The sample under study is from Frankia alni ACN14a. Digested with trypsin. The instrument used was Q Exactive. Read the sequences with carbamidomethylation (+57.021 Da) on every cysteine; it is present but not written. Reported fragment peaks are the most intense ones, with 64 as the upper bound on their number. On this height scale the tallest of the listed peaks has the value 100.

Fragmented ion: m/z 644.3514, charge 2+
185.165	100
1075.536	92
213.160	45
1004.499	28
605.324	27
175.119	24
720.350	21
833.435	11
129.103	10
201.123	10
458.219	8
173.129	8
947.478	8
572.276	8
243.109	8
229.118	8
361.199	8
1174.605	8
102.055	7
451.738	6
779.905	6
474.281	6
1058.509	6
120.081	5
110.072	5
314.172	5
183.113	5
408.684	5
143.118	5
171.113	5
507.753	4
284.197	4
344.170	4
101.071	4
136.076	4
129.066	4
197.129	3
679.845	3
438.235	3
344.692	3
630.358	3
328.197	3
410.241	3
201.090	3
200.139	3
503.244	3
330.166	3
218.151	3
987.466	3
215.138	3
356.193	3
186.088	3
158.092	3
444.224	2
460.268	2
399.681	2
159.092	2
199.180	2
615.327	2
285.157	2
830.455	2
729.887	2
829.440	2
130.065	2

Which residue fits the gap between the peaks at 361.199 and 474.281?
It works out to 113.082, which fits leucine or isoleucine (L/I) (residue mass 113.084).

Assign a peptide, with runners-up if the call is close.
IVAGNLDMLWR (prob. 0.90)

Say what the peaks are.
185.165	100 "a2"
1075.536	92 "y9"
213.160	45 "b2"
1004.499	28 "y8"
605.324	27 "y4"
175.119	24 "y1"
720.350	21 "y5"
833.435	11 "y6"
129.103	10 "?"
201.123	10 "int LD-28"
458.219	8 "?"
173.129	8 "?"
947.478	8 "y7"
572.276	8 "?"
243.109	8 "int AGN"
229.118	8 "int LD"
361.199	8 "y2"
1174.605	8 "y10"
102.055	7 "?"
451.738	6 "?"
779.905	6 "?"
474.281	6 "y3"
1058.509	6 "y9-17"
120.081	5 "?"
110.072	5 "?"
314.172	5 "?"
183.113	5 "?"
408.684	5 "?"
143.118	5 "int VA-28"
171.113	5 "int VA"
507.753	4 "?"
284.197	4 "b3"
344.170	4 "y2-17"
101.071	4 "int AG-28"
136.076	4 "?"
129.066	4 "int AG"
197.129	3 "?"
679.845	3 "?"
438.235	3 "b5-17"
344.692	3 "?"
630.358	3 "?"
328.197	3 "?"
410.241	3 "?"
201.090	3 "?"
200.139	3 "?"
503.244	3 "?"
330.166	3 "?"
218.151	3 "?"
987.466	3 "y8-17"
215.138	3 "?"
356.193	3 "int AGNL"
186.088	3 "?"
158.092	3 "y1-17"
444.224	2 "?"
460.268	2 "?"
399.681	2 "?"
159.092	2 "immonium W"
199.180	2 "?"
615.327	2 "?"
285.157	2 "int GNL"
830.455	2 "?"
729.887	2 "?"
829.440	2 "?"
130.065	2 "?"